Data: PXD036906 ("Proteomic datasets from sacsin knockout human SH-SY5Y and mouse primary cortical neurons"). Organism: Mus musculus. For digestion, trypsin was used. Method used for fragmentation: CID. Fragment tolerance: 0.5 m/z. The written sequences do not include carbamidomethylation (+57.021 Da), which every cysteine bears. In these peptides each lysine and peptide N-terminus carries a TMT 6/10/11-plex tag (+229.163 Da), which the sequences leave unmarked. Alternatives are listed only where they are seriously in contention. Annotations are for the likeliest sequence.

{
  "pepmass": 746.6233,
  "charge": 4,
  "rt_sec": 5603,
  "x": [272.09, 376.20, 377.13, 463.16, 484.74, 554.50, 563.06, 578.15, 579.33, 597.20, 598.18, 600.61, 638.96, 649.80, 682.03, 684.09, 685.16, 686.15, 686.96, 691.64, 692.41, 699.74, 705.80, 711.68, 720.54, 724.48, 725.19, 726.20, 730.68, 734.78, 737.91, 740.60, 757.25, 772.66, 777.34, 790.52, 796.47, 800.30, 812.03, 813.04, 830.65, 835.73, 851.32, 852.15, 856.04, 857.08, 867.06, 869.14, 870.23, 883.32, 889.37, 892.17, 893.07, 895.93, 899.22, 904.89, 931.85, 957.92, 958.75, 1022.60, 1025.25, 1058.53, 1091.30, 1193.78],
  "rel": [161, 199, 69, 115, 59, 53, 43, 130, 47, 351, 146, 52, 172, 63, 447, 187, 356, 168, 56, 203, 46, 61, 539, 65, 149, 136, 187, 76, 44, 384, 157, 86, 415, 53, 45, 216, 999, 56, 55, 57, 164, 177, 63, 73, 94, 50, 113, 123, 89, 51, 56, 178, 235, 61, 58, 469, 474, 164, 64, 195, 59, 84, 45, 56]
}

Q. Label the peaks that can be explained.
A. 272.09 y2 +PR, 597.20 y5 +PDL, 869.14 y8 +GQS, 757.25 y14++, 649.80 b10++, 800.30 b13++ +TAE, 835.73 b14++ +A, 892.17 b15++ +L, 957.92 b16++ +M, 1022.60 b17++ +E, 851.32 y8-H2O, 883.32 b15-H2O++, 598.18 y5 isotope

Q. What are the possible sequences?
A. VSDDTVMHLATAEALMEAGQSPDLPR
Conf.: confident
Other possibilities: none found

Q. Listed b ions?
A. b10, b13, b14, b15, b16 and b17.